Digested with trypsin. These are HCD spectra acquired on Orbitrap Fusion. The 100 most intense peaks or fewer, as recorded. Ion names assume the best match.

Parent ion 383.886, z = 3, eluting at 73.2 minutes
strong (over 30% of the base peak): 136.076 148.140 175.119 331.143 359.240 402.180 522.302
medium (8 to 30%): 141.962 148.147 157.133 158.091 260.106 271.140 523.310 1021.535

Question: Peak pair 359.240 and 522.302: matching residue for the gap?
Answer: The separation is 163.062, consistent with tyrosine (Y) at residue mass 163.063.

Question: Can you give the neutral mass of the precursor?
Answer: Multiplying (m/z − 1.00728) by 3 gives a neutral mass of 1148.636 Da.

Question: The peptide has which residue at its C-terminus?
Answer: It is arginine (R).

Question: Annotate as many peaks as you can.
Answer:
136.076	imm Y
158.091	y1-NH3+
175.119	y1+
260.106	b2+
271.140	int(QAA)
331.143	b3+
359.240	y3+
402.180	b4+
522.302	y4+
523.310	y4+ isotope

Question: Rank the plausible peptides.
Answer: MQAALLYALR
Confidence: high, 99%

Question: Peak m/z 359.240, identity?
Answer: Peak at m/z 359.240, assigned y3+: the last 3 residues (ALR), charge 1+.

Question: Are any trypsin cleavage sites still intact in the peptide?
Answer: None.

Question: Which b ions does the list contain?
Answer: b2, b3 and b4.